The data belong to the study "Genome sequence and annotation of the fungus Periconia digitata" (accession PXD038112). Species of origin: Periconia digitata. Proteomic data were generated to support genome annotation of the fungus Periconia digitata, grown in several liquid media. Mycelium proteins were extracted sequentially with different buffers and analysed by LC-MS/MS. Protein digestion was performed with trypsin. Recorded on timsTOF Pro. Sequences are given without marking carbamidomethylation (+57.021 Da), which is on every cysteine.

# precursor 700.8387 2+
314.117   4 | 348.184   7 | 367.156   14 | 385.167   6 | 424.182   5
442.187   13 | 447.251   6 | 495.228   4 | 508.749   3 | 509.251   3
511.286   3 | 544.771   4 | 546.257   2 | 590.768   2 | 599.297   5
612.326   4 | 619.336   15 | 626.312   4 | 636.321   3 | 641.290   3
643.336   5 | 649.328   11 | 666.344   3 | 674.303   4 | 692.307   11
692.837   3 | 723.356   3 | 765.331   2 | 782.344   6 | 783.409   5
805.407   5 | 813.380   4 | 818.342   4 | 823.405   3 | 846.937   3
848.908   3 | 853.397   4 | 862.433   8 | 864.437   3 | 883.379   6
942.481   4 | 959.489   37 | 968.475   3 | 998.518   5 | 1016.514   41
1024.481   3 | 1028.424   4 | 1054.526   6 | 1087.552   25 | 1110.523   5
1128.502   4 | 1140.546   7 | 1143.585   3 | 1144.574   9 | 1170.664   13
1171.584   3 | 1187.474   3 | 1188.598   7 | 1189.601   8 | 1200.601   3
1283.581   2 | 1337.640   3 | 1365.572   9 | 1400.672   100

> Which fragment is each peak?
{"y4": 348.184, "b4-H2O": 367.156, "b4": 385.167, "b5-H2O": 424.182, "b5": 442.187, "y5": 447.251, "y11²⁺": 508.749, "y7": 619.336, "y14²⁺": 643.336, "b8": 782.344, "y8": 805.407, "y9": 862.433, "b9": 883.379, "y10-NH3": 942.481, "y10": 959.489, "y11-H2O": 998.518, "y11": 1016.514, "y12": 1087.552, "b12": 1110.523, "y13-NH3": 1171.584, "y13": 1188.598, "y13+i": 1189.601, "parent": 1400.672}

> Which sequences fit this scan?
DPTAGPGWTAVGSGK
Confidence: near certain
Not ruled out: none

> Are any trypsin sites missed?
Count: 0.

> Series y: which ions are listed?
y4, y5, y7, y8, y9, y10, y11, y12, y13 and y14.